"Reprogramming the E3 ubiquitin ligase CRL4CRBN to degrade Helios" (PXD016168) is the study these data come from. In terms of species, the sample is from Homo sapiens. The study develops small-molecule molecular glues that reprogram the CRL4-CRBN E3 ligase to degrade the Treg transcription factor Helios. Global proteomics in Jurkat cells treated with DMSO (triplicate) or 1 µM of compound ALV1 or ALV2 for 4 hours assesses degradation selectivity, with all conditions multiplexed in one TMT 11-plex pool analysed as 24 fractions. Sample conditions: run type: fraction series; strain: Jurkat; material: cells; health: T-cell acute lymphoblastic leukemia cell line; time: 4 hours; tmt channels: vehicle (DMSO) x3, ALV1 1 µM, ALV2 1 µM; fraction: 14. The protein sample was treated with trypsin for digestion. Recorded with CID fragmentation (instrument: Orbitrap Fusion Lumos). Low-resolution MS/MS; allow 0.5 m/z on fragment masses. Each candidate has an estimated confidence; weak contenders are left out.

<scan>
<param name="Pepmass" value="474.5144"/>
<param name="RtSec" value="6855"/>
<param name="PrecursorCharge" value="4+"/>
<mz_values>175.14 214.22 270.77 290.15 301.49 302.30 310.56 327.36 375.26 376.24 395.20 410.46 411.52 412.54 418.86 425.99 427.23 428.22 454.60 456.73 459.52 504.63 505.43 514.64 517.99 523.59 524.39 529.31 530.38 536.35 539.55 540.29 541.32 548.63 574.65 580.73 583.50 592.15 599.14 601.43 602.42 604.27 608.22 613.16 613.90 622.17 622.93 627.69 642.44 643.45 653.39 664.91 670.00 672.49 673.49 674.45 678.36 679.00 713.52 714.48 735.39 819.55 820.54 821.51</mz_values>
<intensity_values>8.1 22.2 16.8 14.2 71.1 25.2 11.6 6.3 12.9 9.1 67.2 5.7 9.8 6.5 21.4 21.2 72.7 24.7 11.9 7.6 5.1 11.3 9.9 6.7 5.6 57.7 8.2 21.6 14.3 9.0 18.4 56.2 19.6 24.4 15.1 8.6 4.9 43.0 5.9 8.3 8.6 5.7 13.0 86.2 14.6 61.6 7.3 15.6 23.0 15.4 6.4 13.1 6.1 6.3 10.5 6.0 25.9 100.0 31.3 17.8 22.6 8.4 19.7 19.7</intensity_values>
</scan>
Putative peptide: [TMT6plex]-DALLAHGTSFLLHDR
P(correct): 0.99
PTMs: a TMT 6/10/11-plex tag on the N-terminus; Matched intensity: 50%; Cleavages seen: 12 of 14; Taxon: Homo sapiens; Precursor neutral mass: 1894.028 Da
Peak labels: {"427.23": "y3+", "395.20": "y10+++", "622.17": "b10++", "523.59": "y9++", "540.29": "y4+", "592.15": "y10++", "713.52": "b5+", "678.36": "b11++", "428.22": "y3+ isotope", "548.63": "b9++", "642.44": "b4+", "214.22": "y3++", "529.31": "b3+", "425.99": "b6++", "541.32": "y4+ isotope", "714.48": "b5+ isotope", "270.77": "y4++", "627.69": "y11++", "290.15": "y2+", "454.60": "b7++", "175.14": "y1+", "653.39": "y5+", "327.36": "y5++", "517.99": "y14+++"}